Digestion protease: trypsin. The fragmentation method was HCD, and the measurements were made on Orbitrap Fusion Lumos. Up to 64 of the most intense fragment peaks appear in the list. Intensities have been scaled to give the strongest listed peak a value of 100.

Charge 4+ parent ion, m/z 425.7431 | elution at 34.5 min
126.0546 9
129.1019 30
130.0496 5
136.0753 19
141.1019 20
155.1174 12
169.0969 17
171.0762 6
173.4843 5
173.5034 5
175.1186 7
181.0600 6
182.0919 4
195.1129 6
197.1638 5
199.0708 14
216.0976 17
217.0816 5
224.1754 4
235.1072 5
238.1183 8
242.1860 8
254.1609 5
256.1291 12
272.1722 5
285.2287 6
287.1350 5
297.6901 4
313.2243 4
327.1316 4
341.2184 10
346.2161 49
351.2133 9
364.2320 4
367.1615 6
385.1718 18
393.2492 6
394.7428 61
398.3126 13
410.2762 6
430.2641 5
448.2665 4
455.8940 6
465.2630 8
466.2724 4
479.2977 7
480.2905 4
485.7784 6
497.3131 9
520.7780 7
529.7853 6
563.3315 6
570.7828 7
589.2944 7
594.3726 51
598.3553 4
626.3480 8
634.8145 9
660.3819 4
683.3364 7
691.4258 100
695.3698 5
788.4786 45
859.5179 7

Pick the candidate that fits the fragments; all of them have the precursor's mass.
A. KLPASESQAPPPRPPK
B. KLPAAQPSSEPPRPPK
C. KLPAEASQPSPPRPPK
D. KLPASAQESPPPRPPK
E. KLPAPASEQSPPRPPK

A, that is, KLPASESQAPPPRPPK. Matches among the b and y ions: 13 for A, 8 for B, 8 for C, 10 for D and 8 for E.

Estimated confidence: 0.99
What each peak is: y3 (341.2184); y5 (594.3726); y5(2+) (297.6901); y6 (691.4258); y6(2+) (346.2161); y7 (788.4786); y7(2+) (394.7428); y8 (859.5179); y8(2+) (430.2641); b2 (242.1860); b4 (410.2762); b5 (497.3131); b6 (626.3480); y1-H2O (129.1019); y9-NH3(2+) (485.7784); b2-H2O (224.1754); b4-NH3 (393.2492); b5-H2O (479.2977); b7-H2O (695.3698); a6 (598.3553); internal-PA-CO (141.1019); internal-PA (169.0969); internal-PP (195.1129); internal-SE-H2O (199.0708); internal-SQ (216.0976); internal-SE (217.0816); internal-PAS-H2O (238.1183); internal-PR (254.1609); internal-PAS (256.1291); internal-SQA (287.1350); internal-PPR (351.2133); internal-PASE (385.1718); internal-PPPR (448.2665)